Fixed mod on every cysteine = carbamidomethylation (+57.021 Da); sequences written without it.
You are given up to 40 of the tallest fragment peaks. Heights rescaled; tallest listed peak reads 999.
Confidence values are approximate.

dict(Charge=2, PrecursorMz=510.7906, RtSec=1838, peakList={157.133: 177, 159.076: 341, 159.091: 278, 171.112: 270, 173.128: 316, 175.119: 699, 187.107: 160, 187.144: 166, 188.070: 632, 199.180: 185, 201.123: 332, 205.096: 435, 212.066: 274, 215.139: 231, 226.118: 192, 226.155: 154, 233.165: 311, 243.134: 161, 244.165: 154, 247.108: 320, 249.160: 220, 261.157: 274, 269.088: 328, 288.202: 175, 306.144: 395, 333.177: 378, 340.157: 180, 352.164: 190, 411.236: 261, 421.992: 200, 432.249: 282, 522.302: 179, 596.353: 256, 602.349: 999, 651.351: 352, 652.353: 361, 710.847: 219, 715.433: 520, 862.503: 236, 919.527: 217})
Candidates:
- TGFLGIVGEK, 99%
Mods: none
Formula: C47H77N11O14
Share of listed intensity explained: 28%
Bonds covered: 6 of 9
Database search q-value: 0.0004
Observed mass: 1019.567 Da
Fragment assignments:
159.076 → b2
306.144 → b3
333.177 → y3
432.249 → y4
602.349 → y6
715.433 → y7
862.503 → y8
919.527 → y9

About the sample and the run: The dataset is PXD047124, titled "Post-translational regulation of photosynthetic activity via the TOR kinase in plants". Source species: Nicotiana benthamiana. Recorded for this sample: material: leaf; treatment: biotin labelling; time: 30 min; extract: streptavidin enrichment of biotinylated proteins. Enzyme: trypsin. Spectra from Q Exactive, fragmentation method HCD.